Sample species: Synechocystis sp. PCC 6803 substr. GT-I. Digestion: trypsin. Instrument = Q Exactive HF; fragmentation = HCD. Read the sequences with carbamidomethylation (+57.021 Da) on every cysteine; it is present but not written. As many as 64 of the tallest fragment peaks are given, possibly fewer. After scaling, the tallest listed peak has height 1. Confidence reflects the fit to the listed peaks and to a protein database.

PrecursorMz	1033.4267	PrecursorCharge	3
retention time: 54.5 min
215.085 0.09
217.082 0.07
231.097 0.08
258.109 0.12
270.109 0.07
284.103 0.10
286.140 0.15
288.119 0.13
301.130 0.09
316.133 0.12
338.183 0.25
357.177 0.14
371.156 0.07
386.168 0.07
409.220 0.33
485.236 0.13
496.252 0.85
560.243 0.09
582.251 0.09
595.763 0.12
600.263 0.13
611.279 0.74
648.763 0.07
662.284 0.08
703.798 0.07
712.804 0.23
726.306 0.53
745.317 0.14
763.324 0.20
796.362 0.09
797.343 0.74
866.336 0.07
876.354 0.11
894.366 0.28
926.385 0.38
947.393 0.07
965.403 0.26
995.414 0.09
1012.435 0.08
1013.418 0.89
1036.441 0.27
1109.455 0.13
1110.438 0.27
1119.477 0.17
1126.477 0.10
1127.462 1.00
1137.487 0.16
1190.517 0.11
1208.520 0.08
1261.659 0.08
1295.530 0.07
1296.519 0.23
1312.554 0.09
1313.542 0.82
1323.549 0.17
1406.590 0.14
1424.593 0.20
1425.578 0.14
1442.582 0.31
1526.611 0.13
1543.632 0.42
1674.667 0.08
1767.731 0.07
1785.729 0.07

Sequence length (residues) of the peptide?
The peptide has 29 residues.

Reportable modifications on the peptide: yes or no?
Yes, list deamidation on N25.

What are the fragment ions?
ion	m/z
y2 +YR	338.18
y3 +A	409.22
y4 +S	496.25
y5 +N[Deamidated]	611.28
y6 +D	726.31
y7 +A	797.34
y8 +E	926.39
y9 +S	1013.42
y10 +N	1127.46
y11 +W	1313.54
y12 +E	1442.58
y13 +T	1543.63
y14 +M	1674.67
b3 +VGE	286.14
b4 +A	357.18
b6 +GA	485.24
b7 +D	600.26
b8 +Y	763.32
b9 +M	894.37
b10 +A	965.40
b11 +A	1036.44
b12 +T	1137.49
b13 +A	1208.52
b14 +D	1323.55
b15 +T	1424.59
b18 +MTE	1785.73
y9-H2O	995.41
y10-H2O	1109.46
y10-NH3	1110.44
y11-H2O	1295.53
y11-NH3	1296.52
y11-NH3 2+	648.76
y13-NH3	1526.61
b7-H2O	582.25
b8-H2O	745.32
b9-H2O	876.35
b10-H2O	947.39
b12-H2O	1119.48
b13-H2O	1190.52
b15-H2O	1406.59
b18-H2O	1767.73
int DT	217.08
int TE	231.10
int GEA	258.11
int TAD-H2O	270.11
int TAD	288.12
int WN	301.13

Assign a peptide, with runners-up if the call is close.
VGEAGADYMAATADTMTEWNSEADN[Deamidated]SAYR
Confidence: 0.98

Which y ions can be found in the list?
y2, y3, y4, y5, y6, y7, y8, y9, y10, y11, y12, y13 and y14.